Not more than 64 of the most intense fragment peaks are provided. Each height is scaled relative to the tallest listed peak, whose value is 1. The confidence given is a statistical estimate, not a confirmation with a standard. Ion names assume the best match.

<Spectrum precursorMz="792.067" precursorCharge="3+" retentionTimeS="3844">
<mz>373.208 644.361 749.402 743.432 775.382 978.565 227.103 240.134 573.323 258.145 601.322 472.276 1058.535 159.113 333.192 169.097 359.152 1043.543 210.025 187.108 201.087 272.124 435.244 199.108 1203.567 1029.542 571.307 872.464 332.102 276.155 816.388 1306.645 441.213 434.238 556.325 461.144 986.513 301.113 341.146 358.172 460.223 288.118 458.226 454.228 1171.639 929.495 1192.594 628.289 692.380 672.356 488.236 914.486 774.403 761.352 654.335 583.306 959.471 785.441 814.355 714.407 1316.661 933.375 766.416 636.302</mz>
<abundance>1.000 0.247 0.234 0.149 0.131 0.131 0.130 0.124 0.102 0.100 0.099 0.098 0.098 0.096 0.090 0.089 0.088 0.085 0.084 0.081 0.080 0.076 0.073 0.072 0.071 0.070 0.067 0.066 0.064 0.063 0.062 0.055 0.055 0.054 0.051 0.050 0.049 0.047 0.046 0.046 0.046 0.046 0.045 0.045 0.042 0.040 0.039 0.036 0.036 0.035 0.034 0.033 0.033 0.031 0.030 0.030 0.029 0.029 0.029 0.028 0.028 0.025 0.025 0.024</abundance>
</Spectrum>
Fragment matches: 373.208 -> y3; 644.361 -> y6; 743.432 -> y7; 227.103 -> int. PE; 240.134 -> b3-H2O; 573.323 -> y5; 258.145 -> b3; 472.276 -> y4; 1058.535 -> b10; 159.113 -> a2; 169.097 -> b2-H2O; 1043.543 -> y10; 187.108 -> b2; 201.087 -> int. AE; 272.124 -> int. AEA; 199.108 -> int. PE-CO; 1203.567 -> y11; 571.307 -> b6; 872.464 -> y8; 332.102 -> int. C(+57.02)GN; 276.155 -> y2; 816.388 -> b15(2+); 461.144 -> int. C(+57.02)GNE; 986.513 -> y9; 301.113 -> int. GNE; 288.118 -> int. SAE; 458.226 -> b5; 929.495 -> b9; 488.236 -> int. KTEE; 1316.661 -> y12
Leading candidate: VSAEALKTEELC(+57.02)GNEVATVPEK 0.99
Mods: carbamidomethylation on C12
Backbone bonds with an ion: 16 of 21
Source protein: Alpha-2-macroglobulin (LOC106580937, A0ABM3DLD8)
Residues: 899-920
Residues whose order the peaks leave open: V1-S2, E4-A5, K7-E9, E21-K22

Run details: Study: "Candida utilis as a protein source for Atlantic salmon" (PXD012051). Sample: Salmo salar. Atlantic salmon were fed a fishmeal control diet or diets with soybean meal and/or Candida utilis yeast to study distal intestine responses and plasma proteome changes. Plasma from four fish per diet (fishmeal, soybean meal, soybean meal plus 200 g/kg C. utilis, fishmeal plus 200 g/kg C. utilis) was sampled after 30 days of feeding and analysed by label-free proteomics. Plasma diluted to 40 µg protein, in-solution trypsin digestion, ZipTip C18 cleanup; nanoLC on 50 cm Acclaim PepMap C18 coupled to Q Exactive, DDA top-10 HCD, label-free MS1 quantification with MaxQuant. Conditions of this sample: material: blood plasma. The proteins were cleaved with trypsin. For these measurements the instrument was Q Exactive.